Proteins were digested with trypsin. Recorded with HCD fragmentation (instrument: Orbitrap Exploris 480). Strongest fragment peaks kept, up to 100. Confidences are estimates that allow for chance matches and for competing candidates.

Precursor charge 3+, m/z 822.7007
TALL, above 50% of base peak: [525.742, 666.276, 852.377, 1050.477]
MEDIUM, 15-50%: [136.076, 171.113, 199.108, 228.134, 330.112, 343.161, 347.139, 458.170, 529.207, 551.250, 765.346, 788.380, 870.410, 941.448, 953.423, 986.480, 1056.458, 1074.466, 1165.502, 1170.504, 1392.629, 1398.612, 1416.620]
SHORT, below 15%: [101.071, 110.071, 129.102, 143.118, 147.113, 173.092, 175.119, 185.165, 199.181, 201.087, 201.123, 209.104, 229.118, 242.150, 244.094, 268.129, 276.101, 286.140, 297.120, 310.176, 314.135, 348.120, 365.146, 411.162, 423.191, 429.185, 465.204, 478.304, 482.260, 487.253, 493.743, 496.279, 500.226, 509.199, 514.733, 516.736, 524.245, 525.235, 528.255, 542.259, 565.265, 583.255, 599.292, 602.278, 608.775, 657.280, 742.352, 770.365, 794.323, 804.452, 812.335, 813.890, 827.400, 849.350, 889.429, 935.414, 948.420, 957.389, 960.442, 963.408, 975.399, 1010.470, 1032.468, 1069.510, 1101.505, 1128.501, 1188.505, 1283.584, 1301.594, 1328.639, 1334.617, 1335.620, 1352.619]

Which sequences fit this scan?
EAM[Oxidation]QAGAHYVGGLDPTSVDGAM[Oxidation]EK - 99%

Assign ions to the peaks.
147.113 → y1 +K
423.191 → y3 +M[Oxidation]E
551.250 → y5 +GA
666.276 → y6 +D
765.346 → y7 +V
852.377 → y8 +S
953.423 → y9 +T
1050.477 → y10 +P
525.742 → y10²⁺
1165.502 → y11 +D
583.255 → y11²⁺
1335.620 → y13 +GL
1392.629 → y14 +G
960.442 → y19²⁺
201.087 → b2 +EA
348.120 → b3 +M[Oxidation]
812.335 → b8
975.399 → b9 +Y
1074.466 → b10 +V
1188.505 → b12 +GG
1301.594 → b13 +L
1416.620 → b14 +D
129.102 → y1-H2O
487.253 → y5-CH4SO
602.278 → y6-CH4SO
788.380 → y8-CH4SO
889.429 → y9-CH4SO
935.414 → y9-H2O
986.480 → y10-CH4SO
1032.468 → y10-H2O
493.743 → y10-CH4SO²⁺
516.736 → y10-H2O²⁺
1101.505 → y11-CH4SO
1328.639 → y14-CH4SO
330.112 → b3-H2O
458.170 → b4-H2O
529.207 → b5-H2O
794.323 → b8-H2O
957.389 → b9-H2O
1010.470 → b10-CH4SO
1056.458 → b10-H2O
1170.504 → b12-H2O
1283.584 → b13-H2O
1352.619 → b14-CH4SO
1398.612 → b14-H2O
173.092 → a2
143.118 → internal-GL-CO
171.113 → internal-GL
199.108 → internal-PT
201.123 → internal-LD-CO
209.104 → internal-AH
228.134 → internal-GGL
229.118 → internal-LD
244.094 → internal-DGA
276.101 → internal-M[Oxidation]Q
286.140 → internal-GLD
314.135 → internal-DPT
343.161 → internal-GGLD
347.139 → internal-AM[Oxidation]Q
429.185 → internal-GAHY
101.071 → Imm-Q
110.071 → Imm-H
136.076 → Imm-Y